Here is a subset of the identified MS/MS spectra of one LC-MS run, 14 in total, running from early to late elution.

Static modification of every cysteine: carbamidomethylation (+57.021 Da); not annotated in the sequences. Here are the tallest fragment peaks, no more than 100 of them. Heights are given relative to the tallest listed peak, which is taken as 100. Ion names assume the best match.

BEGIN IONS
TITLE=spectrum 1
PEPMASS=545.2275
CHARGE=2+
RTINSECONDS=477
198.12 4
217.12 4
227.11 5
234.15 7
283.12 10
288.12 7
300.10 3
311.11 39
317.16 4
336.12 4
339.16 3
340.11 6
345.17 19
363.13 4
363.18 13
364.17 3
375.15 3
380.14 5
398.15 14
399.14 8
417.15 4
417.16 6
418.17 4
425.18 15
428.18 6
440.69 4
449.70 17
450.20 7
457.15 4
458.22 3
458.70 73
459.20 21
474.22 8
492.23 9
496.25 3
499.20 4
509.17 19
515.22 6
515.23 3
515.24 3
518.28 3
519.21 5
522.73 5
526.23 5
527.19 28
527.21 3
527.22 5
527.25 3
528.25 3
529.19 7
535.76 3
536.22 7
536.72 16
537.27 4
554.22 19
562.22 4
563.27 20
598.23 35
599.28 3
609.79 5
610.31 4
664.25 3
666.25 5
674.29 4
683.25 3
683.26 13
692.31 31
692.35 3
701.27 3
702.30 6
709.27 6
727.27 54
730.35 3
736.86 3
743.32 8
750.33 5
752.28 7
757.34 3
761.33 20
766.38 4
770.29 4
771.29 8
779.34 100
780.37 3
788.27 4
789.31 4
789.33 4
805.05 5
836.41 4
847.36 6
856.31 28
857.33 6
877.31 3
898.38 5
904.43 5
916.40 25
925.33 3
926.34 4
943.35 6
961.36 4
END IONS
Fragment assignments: {"779.34": "y7", "458.70": "y8²⁺", "727.27": "b6", "311.11": "b2", "598.23": "b5", "692.31": "y6", "856.31": "b7", "527.19": "b4", "916.40": "y8", "761.33": "y7-H2O", "563.27": "y5", "509.17": "b4-H2O", "345.17": "y3-H2O", "449.70": "y8-H2O²⁺", "536.72": "precursor-NH3²⁺", "398.15": "b3", "363.18": "y3", "283.12": "a2", "492.23": "y4", "474.22": "y4-H2O", "536.22": "precursor-H2O²⁺", "234.15": "y2", "288.12": "int SEA", "450.20": "y8-NH3²⁺", "943.35": "b8", "709.27": "b6-H2O", "417.16": "int SEAE", "898.38": "y8-H2O", "380.14": "b3-H2O", "217.12": "y2-NH3", "674.29": "y6-H2O", "499.20": "a4", "925.33": "b8-H2O"}
Rank 1: (ac)-MHSEAEESK 0.99
Molecular formula: C43H68N12O19S
Intensity explained: 65%
Protein match: Tumor necrosis factor alpha-induced protein 8 (TNFAIP8, O95379)
Position in protein: 1-9

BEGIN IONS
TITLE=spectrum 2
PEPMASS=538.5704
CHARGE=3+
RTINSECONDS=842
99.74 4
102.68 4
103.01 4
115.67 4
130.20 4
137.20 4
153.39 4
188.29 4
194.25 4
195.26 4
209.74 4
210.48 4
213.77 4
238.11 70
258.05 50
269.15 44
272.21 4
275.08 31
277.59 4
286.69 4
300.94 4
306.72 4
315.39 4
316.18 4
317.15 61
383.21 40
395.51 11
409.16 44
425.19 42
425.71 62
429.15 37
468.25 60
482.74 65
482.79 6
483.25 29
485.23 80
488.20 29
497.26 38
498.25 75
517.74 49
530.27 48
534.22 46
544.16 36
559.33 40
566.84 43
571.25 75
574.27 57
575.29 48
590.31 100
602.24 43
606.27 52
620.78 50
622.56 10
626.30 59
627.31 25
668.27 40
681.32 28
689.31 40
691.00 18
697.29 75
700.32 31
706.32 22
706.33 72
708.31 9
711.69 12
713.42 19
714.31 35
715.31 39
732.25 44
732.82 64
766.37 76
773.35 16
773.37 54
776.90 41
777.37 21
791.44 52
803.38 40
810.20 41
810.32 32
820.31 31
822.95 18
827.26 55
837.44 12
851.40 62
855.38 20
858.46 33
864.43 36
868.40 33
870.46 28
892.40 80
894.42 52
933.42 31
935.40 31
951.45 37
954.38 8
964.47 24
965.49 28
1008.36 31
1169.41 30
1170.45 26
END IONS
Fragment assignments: {"485.23": "y12³⁺", "571.25": "y9²⁺", "626.30": "y5", "773.37": "y6", "258.05": "b2-NH3", "620.78": "y10²⁺", "383.21": "y3", "497.26": "y4", "275.08": "b2", "681.32": "b6"}
Rank 1: CNVVAHCFENAHR 0.90
Molecular formula: C66H100N24O20S2
Intensity explained: 15%
Protein match: DNA topoisomerase 3-beta-1 (TOP3B, O95985)
Position in protein: 751-763

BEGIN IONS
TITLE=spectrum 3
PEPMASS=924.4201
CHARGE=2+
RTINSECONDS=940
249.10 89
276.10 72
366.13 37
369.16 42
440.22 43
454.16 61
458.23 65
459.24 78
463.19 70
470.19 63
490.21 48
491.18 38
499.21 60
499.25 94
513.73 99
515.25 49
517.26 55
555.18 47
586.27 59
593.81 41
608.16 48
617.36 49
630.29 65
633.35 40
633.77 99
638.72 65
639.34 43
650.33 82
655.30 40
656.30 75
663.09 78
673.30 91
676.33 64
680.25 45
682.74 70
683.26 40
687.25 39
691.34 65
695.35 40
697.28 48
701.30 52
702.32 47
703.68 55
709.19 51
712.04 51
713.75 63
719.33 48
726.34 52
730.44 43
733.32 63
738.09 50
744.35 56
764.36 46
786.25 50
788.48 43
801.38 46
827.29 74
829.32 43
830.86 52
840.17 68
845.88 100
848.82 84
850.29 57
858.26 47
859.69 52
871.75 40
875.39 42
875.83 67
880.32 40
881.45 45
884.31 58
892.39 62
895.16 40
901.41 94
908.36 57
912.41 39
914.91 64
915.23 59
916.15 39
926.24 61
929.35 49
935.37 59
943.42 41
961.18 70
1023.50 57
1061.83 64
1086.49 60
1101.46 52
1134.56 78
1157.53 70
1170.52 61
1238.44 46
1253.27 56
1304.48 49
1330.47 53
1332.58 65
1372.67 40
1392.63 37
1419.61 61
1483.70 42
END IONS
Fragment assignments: {"499.25": "b6-H2O", "673.30": "b8-H2O", "1157.53": "y12", "630.29": "y6", "458.23": "y4", "691.34": "b8", "1086.49": "y11", "744.35": "b9-H2O", "517.26": "b6", "801.38": "b10-H2O", "440.22": "y4-H2O"}
Rank 1: ASATSVSSAGEQAAGDPEGR 0.90
Molecular formula: C72H118N24O33
Intensity explained: 12%
Protein match: Pantothenate kinase 2, mitochondrial (PANK2, Q9BZ23)
Position in protein: 139-158

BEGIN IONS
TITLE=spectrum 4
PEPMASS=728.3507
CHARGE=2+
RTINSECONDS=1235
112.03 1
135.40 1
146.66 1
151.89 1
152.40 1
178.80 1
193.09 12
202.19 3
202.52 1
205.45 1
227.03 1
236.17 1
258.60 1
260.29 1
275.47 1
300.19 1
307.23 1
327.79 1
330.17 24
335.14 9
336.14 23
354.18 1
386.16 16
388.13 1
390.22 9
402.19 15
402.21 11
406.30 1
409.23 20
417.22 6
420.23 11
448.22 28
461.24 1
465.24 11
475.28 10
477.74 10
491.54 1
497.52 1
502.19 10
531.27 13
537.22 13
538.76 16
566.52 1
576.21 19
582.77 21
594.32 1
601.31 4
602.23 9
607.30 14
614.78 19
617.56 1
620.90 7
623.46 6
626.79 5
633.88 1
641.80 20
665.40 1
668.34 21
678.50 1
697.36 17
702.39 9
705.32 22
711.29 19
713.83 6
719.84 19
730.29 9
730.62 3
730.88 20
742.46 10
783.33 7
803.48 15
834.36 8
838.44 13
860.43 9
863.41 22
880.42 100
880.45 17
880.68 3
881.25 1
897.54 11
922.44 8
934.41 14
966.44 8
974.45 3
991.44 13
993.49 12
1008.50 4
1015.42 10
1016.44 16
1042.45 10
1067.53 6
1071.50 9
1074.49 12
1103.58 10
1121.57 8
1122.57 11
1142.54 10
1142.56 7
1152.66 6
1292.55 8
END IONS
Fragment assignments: {"880.42": "y7", "448.22": "b4", "863.41": "y7-NH3", "668.34": "y5", "719.84": "precursor-NH3²⁺", "193.09": "a2", "1103.58": "y9-H2O", "335.14": "b3", "1121.57": "y9", "1008.50": "y8"}
Rank 1: GYNLQPDHDIQR 0.90
Molecular formula: C62H94N20O21
Intensity explained: 24%
Protein match: Ral guanine nucleotide dissociation stimulator-like 2 (RGL2, O15211)
Position in protein: 479-490

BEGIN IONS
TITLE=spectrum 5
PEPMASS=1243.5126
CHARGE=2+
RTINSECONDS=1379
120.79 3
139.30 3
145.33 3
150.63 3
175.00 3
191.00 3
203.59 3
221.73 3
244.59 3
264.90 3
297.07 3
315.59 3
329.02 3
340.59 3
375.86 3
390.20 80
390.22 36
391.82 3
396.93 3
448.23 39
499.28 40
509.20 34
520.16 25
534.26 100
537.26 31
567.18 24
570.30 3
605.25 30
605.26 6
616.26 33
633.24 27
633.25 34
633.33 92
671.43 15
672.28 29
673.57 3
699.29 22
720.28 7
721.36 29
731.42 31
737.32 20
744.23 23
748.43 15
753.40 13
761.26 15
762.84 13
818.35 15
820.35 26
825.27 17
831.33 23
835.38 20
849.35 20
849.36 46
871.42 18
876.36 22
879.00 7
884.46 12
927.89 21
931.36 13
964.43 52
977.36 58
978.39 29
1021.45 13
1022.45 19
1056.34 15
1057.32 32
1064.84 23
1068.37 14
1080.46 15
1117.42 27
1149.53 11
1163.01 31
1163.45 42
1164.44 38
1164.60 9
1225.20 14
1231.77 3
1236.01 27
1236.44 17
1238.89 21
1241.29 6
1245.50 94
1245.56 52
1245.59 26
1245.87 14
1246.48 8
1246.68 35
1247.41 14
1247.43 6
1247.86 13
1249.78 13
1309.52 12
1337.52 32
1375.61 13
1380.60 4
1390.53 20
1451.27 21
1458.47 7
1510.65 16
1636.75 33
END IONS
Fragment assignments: {"534.26": "y5", "633.33": "y6", "390.20": "y3", "964.43": "y9", "1163.45": "b11", "633.25": "b6", "1337.52": "b13", "520.16": "b5", "831.33": "b8-NH3", "835.38": "y8", "818.35": "y8-NH3", "1021.45": "y10", "1309.52": "a13", "1149.53": "y11", "720.28": "b7", "605.26": "a6", "1380.60": "y14"}
Rank 1: GTMDDISQEEGSSQGEDSVSGSQR 0.99
Molecular formula: C94H152N30O47S
Intensity explained: 27%
Protein match: Structural maintenance of chromosomes protein 1A (SMC1A, Q14683)
Position in protein: 945-968

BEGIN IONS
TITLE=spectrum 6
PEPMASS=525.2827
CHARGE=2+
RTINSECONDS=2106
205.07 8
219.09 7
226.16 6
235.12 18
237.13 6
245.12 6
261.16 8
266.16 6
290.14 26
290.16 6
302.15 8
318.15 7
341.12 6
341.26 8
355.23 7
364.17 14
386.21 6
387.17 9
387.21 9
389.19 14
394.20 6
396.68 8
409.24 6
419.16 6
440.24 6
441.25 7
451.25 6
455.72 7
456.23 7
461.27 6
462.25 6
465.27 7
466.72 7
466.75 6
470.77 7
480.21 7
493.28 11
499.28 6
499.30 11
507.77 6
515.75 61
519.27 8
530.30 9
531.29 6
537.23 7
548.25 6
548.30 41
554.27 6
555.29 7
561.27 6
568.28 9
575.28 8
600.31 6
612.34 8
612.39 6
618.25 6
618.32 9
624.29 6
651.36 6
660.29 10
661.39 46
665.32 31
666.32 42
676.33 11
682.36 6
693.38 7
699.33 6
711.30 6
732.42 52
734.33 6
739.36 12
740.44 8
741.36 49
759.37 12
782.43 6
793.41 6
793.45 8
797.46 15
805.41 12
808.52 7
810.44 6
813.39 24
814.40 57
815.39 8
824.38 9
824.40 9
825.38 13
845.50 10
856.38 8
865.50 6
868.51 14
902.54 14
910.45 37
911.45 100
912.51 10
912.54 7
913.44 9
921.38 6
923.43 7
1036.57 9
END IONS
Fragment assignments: {"732.42": "y7", "661.39": "y6", "548.30": "y5", "902.54": "y9", "389.19": "b4", "676.33": "b7", "845.50": "y8", "530.30": "y5-H2O", "612.34": "b7-CH4SO", "261.16": "y2", "318.15": "b3", "290.16": "a3", "461.27": "y4"}
Rank 1: M(ox)GLALSSLNK 0.99
Molecular formula: C44H80N12O15S
Intensity explained: 18%
Protein match: Small glutamine-rich tetratricopeptide repeat-containing protein alpha (SGTA, O43765)
Position in protein: 165-174

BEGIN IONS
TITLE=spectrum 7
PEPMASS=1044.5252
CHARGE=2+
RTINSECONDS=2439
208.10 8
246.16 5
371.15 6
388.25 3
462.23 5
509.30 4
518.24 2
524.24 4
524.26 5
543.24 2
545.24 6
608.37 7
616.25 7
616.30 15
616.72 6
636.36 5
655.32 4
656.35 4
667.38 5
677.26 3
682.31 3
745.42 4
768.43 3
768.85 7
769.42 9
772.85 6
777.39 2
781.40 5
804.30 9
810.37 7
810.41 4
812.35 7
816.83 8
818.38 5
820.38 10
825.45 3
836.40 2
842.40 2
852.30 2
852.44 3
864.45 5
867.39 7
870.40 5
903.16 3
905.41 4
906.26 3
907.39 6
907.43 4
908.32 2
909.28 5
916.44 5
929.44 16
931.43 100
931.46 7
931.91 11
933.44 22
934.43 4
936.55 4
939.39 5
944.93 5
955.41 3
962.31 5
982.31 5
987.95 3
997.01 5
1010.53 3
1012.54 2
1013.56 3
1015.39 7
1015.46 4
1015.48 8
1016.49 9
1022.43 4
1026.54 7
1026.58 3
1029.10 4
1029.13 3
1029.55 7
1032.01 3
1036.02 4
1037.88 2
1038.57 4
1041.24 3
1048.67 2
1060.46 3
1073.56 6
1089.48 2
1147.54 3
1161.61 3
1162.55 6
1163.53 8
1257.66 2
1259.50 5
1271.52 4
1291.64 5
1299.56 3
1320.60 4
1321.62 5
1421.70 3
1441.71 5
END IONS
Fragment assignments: {"931.43": "y20²⁺", "616.30": "y6", "1016.49": "y11 13C", "1015.48": "y11", "1073.56": "b11", "1162.55": "y12", "246.16": "y2", "462.23": "y4", "667.38": "b7", "1036.02": "precursor-NH3²⁺", "509.30": "b5", "1320.60": "y14", "825.45": "b9", "768.43": "b8", "1257.66": "b13"}
Rank 1: LIPNATGTGTFSPGASPGSEAR 0.99
Molecular formula: C89H142N26O32
Intensity explained: 30%
Protein match: Serine/threonine-protein kinase N1 (PKN1, Q16512)
Position in protein: 522-543

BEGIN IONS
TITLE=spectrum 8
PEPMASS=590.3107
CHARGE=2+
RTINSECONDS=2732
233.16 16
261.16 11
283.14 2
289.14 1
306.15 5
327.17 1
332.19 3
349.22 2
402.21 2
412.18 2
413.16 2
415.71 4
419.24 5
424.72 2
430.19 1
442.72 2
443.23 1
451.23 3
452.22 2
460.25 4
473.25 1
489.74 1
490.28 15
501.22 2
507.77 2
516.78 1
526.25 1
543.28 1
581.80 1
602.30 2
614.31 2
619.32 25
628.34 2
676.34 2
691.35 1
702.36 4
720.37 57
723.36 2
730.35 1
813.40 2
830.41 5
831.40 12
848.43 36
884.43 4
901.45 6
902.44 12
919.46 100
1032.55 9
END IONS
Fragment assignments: {"919.46": "y8", "720.37": "y5", "848.43": "y7", "233.16": "a2", "831.40": "y7-NH3", "902.44": "y8-NH3", "261.16": "b2", "1032.55": "y9", "901.45": "y8-H2O", "830.41": "y7-H2O", "460.25": "b5", "702.36": "y5-H2O", "415.71": "y7-H2O²⁺", "332.19": "b3", "451.23": "y8-H2O²⁺", "507.77": "y9-H2O²⁺", "424.72": "y7²⁺", "516.78": "y9²⁺", "581.80": "precursor-NH3²⁺"}
Rank 1: FLAGARDHHR 0.90
Molecular formula: C51H78N20O13
Intensity explained: 76%
Protein match: Isoform 2 of PIH1 domain-containing protein 1 (PIH1D1, Q9NWS0-2)
Position in protein: 167-176

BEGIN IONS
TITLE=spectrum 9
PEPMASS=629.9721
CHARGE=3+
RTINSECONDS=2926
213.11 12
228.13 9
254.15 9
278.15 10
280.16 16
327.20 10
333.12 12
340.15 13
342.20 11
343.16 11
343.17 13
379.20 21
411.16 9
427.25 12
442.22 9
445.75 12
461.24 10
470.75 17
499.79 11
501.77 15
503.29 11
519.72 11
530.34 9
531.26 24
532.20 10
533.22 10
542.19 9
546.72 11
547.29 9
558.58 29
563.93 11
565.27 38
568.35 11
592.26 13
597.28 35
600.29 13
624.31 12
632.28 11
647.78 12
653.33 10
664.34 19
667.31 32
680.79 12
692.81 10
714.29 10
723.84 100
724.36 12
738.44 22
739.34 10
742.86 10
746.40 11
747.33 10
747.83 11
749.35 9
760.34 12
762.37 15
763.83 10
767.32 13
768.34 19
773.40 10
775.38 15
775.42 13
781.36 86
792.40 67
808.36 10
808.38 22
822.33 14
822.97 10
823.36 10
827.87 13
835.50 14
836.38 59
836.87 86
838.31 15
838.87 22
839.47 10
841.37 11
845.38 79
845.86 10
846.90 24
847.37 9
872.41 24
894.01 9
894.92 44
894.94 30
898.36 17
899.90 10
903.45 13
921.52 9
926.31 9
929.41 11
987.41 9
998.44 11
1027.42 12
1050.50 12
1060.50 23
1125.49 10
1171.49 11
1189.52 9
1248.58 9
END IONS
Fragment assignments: {"723.84": "y13²⁺", "836.87": "y15-NH3²⁺", "781.36": "y14²⁺", "845.38": "y15²⁺", "792.40": "y7", "836.38": "y15-H2O²⁺", "894.92": "y16²⁺", "565.27": "y4", "667.31": "y12²⁺", "1060.50": "y9", "379.20": "y3", "664.34": "y5", "775.38": "y7-NH3", "624.31": "precursor-NH3³⁺", "343.16": "int VQD", "327.20": "b3", "278.15": "y2", "228.13": "int VQ", "1189.52": "y10", "411.16": "int SGEH", "442.22": "b4"}
Rank 1: VVQDLSGEHMGAVWTMK 0.99
Molecular formula: C82H130N22O25S2
Intensity explained: 42%
Protein match: WD repeat-containing protein 44 (WDR44, Q5JSH3)
Position in protein: 502-518

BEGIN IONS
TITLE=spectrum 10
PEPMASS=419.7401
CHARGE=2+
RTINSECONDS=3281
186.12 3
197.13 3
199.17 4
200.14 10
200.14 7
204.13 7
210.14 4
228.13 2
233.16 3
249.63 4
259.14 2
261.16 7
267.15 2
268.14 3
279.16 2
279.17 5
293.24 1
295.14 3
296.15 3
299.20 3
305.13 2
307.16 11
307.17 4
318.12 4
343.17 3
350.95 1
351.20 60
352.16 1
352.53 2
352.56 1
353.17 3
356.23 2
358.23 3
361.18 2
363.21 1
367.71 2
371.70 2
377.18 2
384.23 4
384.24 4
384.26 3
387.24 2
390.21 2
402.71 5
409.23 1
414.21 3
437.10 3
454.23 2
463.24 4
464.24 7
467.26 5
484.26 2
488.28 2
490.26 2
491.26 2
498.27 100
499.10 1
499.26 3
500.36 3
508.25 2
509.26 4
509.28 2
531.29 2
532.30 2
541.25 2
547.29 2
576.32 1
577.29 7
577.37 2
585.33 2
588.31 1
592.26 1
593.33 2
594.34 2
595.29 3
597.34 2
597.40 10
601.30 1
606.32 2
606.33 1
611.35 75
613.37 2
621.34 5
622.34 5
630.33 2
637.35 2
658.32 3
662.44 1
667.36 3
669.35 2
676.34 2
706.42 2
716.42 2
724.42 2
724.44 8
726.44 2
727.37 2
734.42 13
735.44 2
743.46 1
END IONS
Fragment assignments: {"498.27": "y4", "611.35": "y5", "351.20": "y3", "200.14": "a2", "724.44": "y6", "261.16": "int IF", "204.13": "y2", "249.63": "y4²⁺", "186.12": "y2-H2O", "295.14": "int FF", "233.16": "int IF-CO", "488.28": "b4", "228.13": "b2", "352.16": "int FFG"}
Rank 1: NIIFFGK 0.98
Molecular formula: C42H63N9O9
Intensity explained: 53%
Protein match: Serpin B5 (SERPINB5, P36952)
Position in protein: 365-371

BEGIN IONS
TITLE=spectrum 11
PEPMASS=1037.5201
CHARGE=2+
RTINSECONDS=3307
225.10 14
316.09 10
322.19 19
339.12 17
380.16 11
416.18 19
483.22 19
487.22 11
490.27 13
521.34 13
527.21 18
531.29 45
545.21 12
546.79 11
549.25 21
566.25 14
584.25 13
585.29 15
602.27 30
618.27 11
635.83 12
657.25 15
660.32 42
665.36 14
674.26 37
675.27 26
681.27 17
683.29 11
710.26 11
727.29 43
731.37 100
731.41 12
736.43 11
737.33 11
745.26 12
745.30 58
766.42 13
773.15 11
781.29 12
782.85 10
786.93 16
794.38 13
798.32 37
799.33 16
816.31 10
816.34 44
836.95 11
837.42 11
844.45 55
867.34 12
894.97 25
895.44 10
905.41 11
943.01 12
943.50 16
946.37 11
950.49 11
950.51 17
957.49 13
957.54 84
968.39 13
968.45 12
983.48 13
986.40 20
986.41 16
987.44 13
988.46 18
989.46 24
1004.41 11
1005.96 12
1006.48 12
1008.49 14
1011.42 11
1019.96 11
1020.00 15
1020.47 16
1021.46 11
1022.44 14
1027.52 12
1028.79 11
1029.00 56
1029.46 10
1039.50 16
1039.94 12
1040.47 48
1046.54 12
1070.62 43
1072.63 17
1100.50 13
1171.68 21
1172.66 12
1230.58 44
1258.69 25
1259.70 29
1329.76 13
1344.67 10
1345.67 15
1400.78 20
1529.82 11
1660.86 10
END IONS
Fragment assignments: {"731.37": "y7", "957.54": "y9", "745.30": "b7", "1029.00": "precursor-NH3²⁺", "844.45": "y8", "531.29": "y5", "816.34": "b8", "1230.58": "b12", "727.29": "b7-H2O", "1070.62": "y10", "660.32": "y6", "798.32": "b8-H2O", "674.26": "b6", "1259.70": "y12 13C", "1258.69": "y12", "1171.68": "y11", "986.40": "b10-H2O", "1400.78": "y14", "416.18": "b4", "527.21": "b5-H2O", "665.36": "y13²⁺", "545.21": "b5", "1004.41": "b10", "1529.82": "y15"}
Rank 1: EGTQEEAASTLLLAEAQQGK 0.99
Molecular formula: C86H144N24O35
Intensity explained: 45%
Protein match: GH3 domain-containing protein (GHDC, Q8N2G8)
Position in protein: 328-347

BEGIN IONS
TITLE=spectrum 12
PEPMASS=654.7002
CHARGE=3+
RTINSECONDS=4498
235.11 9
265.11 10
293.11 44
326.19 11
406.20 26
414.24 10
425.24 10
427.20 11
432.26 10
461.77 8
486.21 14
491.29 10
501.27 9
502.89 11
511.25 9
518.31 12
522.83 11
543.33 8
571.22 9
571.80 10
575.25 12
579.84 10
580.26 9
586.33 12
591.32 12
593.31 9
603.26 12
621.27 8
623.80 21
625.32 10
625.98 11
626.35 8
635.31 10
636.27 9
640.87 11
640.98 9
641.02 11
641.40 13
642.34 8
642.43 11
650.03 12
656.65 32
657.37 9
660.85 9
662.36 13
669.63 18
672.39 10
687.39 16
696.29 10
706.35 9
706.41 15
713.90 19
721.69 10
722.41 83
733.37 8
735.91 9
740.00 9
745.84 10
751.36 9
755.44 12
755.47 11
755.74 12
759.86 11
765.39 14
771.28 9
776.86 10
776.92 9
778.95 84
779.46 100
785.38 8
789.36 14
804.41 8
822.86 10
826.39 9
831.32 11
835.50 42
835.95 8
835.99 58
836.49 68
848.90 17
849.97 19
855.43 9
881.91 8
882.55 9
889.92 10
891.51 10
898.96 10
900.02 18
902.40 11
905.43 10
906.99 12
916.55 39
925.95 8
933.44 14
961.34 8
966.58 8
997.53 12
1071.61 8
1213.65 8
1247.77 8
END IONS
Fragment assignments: {"779.46": "y14²⁺ 13C", "778.95": "y14²⁺", "722.41": "y13²⁺", "836.49": "y15²⁺ 13C2", "835.99": "y15²⁺ 13C", "293.11": "b2", "835.50": "y15²⁺", "916.55": "y8", "406.20": "b3", "713.90": "y13-NH3²⁺", "900.02": "y16²⁺", "706.41": "y6", "522.83": "y9²⁺", "265.11": "a2", "891.51": "y16-NH3²⁺", "579.84": "y10²⁺", "501.27": "b4-H2O", "804.41": "b7"}
Rank 1: YELIADVNKPIIAVFEK 0.99
Molecular formula: C93H148N20O26
Intensity explained: 42%
Protein match: Dedicator of cytokinesis protein 10 (DOCK10, Q96BY6)
Position in protein: 1826-1842

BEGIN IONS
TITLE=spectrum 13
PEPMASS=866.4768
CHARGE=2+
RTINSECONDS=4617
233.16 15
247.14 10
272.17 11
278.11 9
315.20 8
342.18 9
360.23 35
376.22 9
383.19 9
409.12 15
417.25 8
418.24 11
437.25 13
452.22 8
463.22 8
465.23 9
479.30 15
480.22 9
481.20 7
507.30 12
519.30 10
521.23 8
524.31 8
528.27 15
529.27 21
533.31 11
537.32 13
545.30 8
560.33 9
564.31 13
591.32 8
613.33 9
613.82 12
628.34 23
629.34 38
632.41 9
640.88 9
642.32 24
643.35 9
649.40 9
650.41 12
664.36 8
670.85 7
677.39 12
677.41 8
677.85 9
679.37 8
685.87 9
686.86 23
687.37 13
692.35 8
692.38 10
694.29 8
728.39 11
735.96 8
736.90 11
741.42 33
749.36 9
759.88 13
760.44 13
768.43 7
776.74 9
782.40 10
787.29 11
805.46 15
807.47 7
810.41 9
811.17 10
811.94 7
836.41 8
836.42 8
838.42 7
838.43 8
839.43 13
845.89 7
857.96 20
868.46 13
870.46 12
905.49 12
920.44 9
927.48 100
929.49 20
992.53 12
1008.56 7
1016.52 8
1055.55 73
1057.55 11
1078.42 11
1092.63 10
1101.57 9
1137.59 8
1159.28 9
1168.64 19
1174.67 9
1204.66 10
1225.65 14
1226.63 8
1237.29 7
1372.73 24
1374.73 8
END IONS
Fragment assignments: {"927.48": "y8", "1055.55": "y9", "360.23": "b3", "741.42": "y6", "1372.73": "y12", "686.86": "y12²⁺", "628.34": "y5", "529.27": "y4", "857.96": "precursor-NH3²⁺", "1168.64": "y10", "805.46": "b7", "233.16": "a2", "479.30": "a4", "528.27": "y9²⁺", "1225.65": "y11", "564.31": "b5", "507.30": "b4", "870.46": "y7", "272.17": "y2", "649.40": "a6", "677.85": "y12-H2O²⁺", "613.33": "y11²⁺", "677.41": "b6", "417.25": "int VFGL"}
Rank 1: LFVFGLQGEIVEQPR 0.99
Molecular formula: C81H126N20O22
Intensity explained: 41%
Protein match: Trafficking protein particle complex subunit 9 (TRAPPC9, Q96Q05)
Position in protein: 115-129

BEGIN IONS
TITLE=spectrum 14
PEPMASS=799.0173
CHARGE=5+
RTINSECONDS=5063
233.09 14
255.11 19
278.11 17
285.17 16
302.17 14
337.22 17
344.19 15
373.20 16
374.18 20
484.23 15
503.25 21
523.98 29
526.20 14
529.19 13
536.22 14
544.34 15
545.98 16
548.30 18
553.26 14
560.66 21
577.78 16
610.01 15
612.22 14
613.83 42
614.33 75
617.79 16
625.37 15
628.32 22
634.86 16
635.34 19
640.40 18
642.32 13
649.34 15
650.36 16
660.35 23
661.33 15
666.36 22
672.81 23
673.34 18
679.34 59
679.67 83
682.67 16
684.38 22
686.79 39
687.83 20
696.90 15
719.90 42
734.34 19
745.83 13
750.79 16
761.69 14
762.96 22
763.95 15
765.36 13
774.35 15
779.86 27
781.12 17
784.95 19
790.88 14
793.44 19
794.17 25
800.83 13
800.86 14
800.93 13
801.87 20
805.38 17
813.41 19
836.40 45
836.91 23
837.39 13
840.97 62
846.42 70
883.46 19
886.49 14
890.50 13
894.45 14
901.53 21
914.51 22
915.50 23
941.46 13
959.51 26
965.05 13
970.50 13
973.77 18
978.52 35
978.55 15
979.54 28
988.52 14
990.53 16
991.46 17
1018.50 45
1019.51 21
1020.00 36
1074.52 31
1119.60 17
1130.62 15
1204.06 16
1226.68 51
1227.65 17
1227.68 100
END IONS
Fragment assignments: {"679.67": "y19³⁺ 13C", "679.34": "y19³⁺", "1018.50": "y19²⁺", "836.40": "y15²⁺", "719.90": "b13²⁺", "1074.52": "y20-NH3²⁺", "779.86": "y14²⁺", "684.38": "b12²⁺", "560.66": "b15³⁺", "634.86": "b11²⁺", "978.55": "b17²⁺", "988.52": "y10", "970.50": "y10-H2O", "941.46": "y17²⁺", "890.50": "b8"}
Rank 1: RPAHLMALLQHVALQFEPGPLLCCLHADMLGSLGPK 0.90
Molecular formula: C178H288N50O46S4
Intensity explained: 20%
Protein match: Rho guanine nucleotide exchange factor 1 (ARHGEF1, Q92888)
Position in protein: 55-90

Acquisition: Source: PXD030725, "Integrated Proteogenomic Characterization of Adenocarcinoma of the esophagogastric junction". Species sampled: Homo sapiens. Recorded for this sample: material: esophagogastric junction tissue. Digest: trypsin. Tandem mass spectra were obtained on autoflex.